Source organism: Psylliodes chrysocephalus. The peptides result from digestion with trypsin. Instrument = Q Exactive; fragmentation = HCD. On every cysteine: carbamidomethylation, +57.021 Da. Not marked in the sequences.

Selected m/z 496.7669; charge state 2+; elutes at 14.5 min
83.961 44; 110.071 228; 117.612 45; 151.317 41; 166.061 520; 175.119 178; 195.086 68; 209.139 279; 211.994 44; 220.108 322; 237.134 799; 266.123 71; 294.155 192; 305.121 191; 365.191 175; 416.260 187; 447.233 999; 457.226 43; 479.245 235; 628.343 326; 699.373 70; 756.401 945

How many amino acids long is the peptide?
Residues: 10.

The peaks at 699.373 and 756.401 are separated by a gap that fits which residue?
The peaks are 57.028 apart, matching glycine (G) with residue mass 57.021.

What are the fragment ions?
[(175.119, "y1"), (416.260, "y4"), (628.343, "y6"), (699.373, "y7"), (756.401, "y8"), (447.233, "y9²⁺"), (237.134, "b2"), (294.155, "b3"), (365.191, "b4"), (209.139, "a2"), (195.086, "internal HG"), (266.123, "internal HGA"), (110.071, "immonium H")]

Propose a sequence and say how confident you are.
1. VHGAPDAAVR (high, 99%)

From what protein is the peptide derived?
Superoxide dismutase [Cu-Zn] (PSYICH_LOCUS7006, A0A9P0CWJ3), residues 70 to 79.

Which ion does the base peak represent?
Ion: y9²⁺. m/z: 447.233. Corresponds to the last 9 residues (HGAPDAAVR), charge 2+.

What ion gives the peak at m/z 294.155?
It is b3 at m/z 294.155: the first 3 residues (VHG), charge 1+.

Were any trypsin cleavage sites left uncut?
The peptide contains none.